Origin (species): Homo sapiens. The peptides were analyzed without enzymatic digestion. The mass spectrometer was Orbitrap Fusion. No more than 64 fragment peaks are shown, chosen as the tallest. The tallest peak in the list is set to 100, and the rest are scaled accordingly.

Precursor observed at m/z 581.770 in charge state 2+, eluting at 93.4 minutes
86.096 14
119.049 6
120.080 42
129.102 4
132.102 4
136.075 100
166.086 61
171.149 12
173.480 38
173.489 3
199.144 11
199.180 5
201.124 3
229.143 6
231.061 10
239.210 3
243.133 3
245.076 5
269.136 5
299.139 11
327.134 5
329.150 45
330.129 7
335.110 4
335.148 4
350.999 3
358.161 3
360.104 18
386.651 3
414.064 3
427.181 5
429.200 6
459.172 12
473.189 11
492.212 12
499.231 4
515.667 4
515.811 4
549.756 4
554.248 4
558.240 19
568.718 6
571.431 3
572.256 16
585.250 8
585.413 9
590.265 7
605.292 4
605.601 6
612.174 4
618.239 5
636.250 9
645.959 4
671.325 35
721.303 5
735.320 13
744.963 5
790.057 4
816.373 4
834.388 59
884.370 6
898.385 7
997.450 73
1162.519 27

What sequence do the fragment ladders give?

At charge 2+, a precursor m/z of 581.770 gives a neutral mass of 1161.525 Da.

y series read C-terminus first; origin at water plus a proton (19.018):
y1 166.086: +147.068 = F
y2 329.150: +163.064 = Y
y3 492.212: +163.062 = Y
y4 605.292: +113.080 = L/I
From the final y ion to the full peptide (MH+): 557.24 = an open gap

For the b series, read from the N-terminus and start from a proton (1.007):
b2 199.144: +198.137 = a mass that would fit V + V
b4 429.200: +230.056 = a mass that would fit D + D
b5 558.240: +129.040 = E
b6 671.325: +113.085 = L/I
b7 834.388: +163.063 = Y
b8 997.450: +163.062 = Y
Subtracting water and the last b ion from MH+: 147.07 = F

Result: [198.137][230.056]ELYYF, incomplete where a mass is shown. Read L as L or I.

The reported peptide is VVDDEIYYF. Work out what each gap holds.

198.137 = VV (calculated 198.137)
230.056 = DD (calculated 230.054)
Total: 1161.523 Da calculated, 1161.525 Da from the precursor.

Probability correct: 0.99
Peak assignments: {"Imm-L/I": 86.096, "Imm-F": 120.080, "Imm-Y": 136.075, "y1": 166.086, "a2": 171.149, "b2": 199.144, "internal DD": 231.061, "internal EI": 243.133, "internal DE": 245.076, "internal YY-CO": 299.139, "internal YY": 327.134, "y2": 329.150, "internal VDD": 330.129, "internal DEI": 358.161, "internal DDE": 360.104, "b4": 429.200, "internal VDDE": 459.172, "internal DDEI": 473.189, "y3": 492.212, "b5": 558.240, "y4": 605.292, "b6": 671.325, "b7-H2O": 816.373, "b7": 834.388, "b8": 997.450}